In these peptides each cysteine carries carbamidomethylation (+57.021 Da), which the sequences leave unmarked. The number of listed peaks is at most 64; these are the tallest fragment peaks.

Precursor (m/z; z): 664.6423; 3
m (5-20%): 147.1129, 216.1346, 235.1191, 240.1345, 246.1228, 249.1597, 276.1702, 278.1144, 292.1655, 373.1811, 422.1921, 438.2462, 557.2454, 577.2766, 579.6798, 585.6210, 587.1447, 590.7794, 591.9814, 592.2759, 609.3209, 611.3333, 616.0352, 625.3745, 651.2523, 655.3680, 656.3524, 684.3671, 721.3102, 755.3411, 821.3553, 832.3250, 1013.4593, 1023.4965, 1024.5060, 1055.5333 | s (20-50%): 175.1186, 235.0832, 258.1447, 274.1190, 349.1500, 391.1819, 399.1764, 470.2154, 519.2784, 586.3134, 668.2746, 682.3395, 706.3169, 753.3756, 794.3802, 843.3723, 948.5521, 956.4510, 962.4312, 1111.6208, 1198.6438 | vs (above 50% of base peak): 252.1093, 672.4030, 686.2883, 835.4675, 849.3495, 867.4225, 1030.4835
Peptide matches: unidentified
Precursor neutral mass: 1990.905 Da

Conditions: The digesting enzyme was trypsin. The measurements used Q Exactive HF as the mass spectrometer and HCD for fragmentation.